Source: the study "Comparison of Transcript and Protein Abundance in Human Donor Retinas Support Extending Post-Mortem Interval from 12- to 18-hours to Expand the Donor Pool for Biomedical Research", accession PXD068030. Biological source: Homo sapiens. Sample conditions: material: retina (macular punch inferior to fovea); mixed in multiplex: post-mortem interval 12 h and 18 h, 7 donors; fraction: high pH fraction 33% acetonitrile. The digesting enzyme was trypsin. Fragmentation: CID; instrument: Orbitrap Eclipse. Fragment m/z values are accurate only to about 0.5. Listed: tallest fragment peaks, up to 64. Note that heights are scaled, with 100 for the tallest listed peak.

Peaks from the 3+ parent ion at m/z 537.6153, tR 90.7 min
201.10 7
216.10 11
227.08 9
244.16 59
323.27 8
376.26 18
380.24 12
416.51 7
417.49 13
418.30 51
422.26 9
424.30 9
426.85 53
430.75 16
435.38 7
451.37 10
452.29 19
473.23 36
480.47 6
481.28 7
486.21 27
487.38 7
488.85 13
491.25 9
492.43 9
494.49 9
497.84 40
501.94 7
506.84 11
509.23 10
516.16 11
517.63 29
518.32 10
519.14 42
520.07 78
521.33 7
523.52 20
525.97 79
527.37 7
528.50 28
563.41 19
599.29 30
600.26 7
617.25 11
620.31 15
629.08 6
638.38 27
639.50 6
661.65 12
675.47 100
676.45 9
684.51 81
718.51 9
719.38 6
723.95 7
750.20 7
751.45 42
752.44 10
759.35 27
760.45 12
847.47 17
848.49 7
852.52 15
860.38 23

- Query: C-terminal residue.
  Q, glutamine.

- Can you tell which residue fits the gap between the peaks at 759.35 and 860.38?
  That is a gap of 101.03, so it matches threonine (T) (residue mass 101.05).

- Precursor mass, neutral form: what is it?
  It comes to 1609.824 Da, via (m/z − 1.00728) × 3.

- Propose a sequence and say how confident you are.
  [+304.2071]-WFLTC[+57.0215]INQPQ (confidence 0.99)

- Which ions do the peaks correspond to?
  244.16,y2
486.21,y4
599.29,y5
759.35,y6
860.38,y7
491.25,b1
638.38,b2
751.45,b3
852.52,b4
506.84,b5^2+
563.41,b6^2+
684.51,b8^2+
227.08,y2-NH3
497.84,b5-H2O^2+
675.47,b8-H2O^2+
723.95,b9-H2O^2+
620.31,b2-H2O or b7^2+
487.38,y4 M+1
600.26,y5 M+1
639.50,b2 M+1
752.44,b3 M+1
760.45,y6 M+1

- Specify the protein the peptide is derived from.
  Elongation factor 1-gamma (EEF1G, P26641), residues 190 to 199.